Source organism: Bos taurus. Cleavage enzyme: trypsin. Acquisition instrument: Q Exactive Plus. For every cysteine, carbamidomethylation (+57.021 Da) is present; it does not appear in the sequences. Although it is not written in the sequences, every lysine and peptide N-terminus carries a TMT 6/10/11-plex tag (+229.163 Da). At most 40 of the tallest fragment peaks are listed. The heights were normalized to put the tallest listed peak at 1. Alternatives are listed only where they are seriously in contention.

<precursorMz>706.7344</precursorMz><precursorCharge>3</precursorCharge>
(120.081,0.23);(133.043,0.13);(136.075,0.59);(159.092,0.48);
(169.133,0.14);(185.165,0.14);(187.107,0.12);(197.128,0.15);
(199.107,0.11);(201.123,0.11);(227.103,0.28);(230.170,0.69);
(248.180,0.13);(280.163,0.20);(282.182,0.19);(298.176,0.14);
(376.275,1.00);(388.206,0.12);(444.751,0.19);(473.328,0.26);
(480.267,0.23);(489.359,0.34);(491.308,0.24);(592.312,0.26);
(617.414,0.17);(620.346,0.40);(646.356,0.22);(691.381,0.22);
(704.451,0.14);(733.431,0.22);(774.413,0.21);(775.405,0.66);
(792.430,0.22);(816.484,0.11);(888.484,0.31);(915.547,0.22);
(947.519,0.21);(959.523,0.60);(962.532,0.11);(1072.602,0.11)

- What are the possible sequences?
  SLTDELALVDVLEDK (confidence 0.99)

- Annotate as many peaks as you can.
  y1 (376.275); y2 (491.308); y3 (620.346); y4 (733.431); y6 (947.519); b4 (646.356); b5 (775.405); b6 (888.484); b7 (959.523); b8 (1072.602); whole tag (230.170)
Likely interfering peptide: SSSTVTLGCLVSSYMPEPVTVTWNSGALK, charge 5, m/z 706.77; its peaks: y2 (489.359); b4 (592.312); y4 (617.414); b5 (691.381); y5 (704.451); b6 (792.430); b8 (962.532)